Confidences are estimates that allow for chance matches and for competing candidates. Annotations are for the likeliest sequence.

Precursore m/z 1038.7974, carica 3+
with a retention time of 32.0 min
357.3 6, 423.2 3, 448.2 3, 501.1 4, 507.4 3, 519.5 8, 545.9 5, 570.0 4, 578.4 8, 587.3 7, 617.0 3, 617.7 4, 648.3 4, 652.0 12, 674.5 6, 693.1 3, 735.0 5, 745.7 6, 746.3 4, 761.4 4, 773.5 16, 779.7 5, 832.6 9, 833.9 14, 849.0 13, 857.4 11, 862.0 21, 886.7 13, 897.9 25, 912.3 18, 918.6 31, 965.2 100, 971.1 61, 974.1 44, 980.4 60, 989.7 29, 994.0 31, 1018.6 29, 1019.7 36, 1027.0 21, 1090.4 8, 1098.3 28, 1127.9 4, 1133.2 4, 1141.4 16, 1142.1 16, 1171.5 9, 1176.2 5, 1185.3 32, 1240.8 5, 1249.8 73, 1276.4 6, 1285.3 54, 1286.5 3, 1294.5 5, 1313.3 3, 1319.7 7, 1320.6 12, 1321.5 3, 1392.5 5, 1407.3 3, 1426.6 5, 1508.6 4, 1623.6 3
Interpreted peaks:
mz,ion
1392.5,y11
897.9,y15(2+)
1127.9,y19(2+)
1171.5,y20(2+) +S
674.5,b4
773.5,b5 +V
989.7,b7 +SE
1090.4,b8 +T
1623.6,b13
862.0,b14(2+) +V
1098.3,b16(2+) +K(tmt)D
1141.4,b17(2+) +S
1185.3,b18(2+) +S
1249.8,b19(2+) +E
1285.3,b20(2+) +A
448.2,y5-H3PO4
648.3,y7-H3PO4
1294.5,y11-H3PO4
849.0,y15-H3PO4(2+)
1176.2,b18-H2O(2+)
1240.8,b19-H2O(2+)
1319.7,b21-H2O(2+)
832.6,a6
First choice: (tmt)-DLSEVSETTESTDVK(tmt)DSSEASDSAS(ph)
Conf.: 0.30
Other possibilities: (tmt)-DLSEVSETTESTDVK(tmt)DSSEAS(ph)DSAS (0.30); (tmt)-DLSEVSETTESTDVK(tmt)DSSEASDS(ph)AS (0.20); (tmt)-DLSEVSETTESTDVK(tmt)DSS(ph)EASDSAS (0.10)
The doubt is over which residue is modified.
Protein's organism: Homo sapiens; Observed mass: 3113.370 Da

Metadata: Organism(s): Homo sapiens. Sample conditions: strain: ALL-5 primary acute lymphoblastic leukemia cells; material: cells (G1 phase, elutriated); health: acute lymphoblastic leukemia; medium: Iscove's Modified Dulbecco's Medium with supplements; extract: phosphopeptide enriched (TiO2 and Fe-NTA). Proteins were digested with trypsin. MS used: Orbitrap Fusion Lumos. Expect fragment mass errors of up to 0.5 m/z.